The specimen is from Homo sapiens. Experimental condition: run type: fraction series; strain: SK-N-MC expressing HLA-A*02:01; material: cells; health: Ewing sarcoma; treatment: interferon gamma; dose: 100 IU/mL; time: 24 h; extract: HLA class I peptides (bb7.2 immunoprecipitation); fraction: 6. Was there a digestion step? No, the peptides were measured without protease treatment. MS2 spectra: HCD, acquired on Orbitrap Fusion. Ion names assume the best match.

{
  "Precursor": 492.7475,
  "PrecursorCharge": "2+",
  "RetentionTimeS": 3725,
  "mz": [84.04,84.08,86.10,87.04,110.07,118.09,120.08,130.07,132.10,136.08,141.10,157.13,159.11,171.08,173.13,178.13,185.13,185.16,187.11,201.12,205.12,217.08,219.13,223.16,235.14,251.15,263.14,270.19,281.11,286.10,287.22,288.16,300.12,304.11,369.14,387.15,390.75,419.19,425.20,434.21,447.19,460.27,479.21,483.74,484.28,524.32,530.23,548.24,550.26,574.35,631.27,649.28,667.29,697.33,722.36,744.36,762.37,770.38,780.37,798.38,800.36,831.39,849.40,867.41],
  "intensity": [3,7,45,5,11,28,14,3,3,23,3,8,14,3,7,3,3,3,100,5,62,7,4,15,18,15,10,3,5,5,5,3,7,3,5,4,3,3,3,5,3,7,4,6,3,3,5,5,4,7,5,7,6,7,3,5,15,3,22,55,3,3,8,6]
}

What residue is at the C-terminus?
The residue is valine (V).

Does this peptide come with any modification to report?
No, none.

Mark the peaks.
118.09: y1, 205.12: y2, 722.36: y7, 263.14: b2, 479.21: b4, 667.29: b6, 780.37: b7, 867.41: b8, 187.11: y2-H2O, 548.24: b5-H2O, 649.28: b6-H2O, 762.37: b7-H2O, 849.40: b8-H2O, 235.14: a2, 483.74: prec-H2O++, 173.13: internal-VT-CO, 201.12: internal-VT, 217.08: internal-TD, 286.10: internal-TDS-H2O, 304.11: internal-TDS, 86.10: Imm-L/I, 136.08: Imm-Y

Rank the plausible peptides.
1) YVTDSTISV (prob. 99%)

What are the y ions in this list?
y1, y2 and y7.

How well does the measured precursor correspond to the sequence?
We calculate m/z 492.7478, so the error is -0.7 ppm.

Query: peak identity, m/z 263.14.
m/z 263.14, ion b2, the first 2 residues (YV), charge 1+.

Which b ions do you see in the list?
b2, b4, b6, b7 and b8.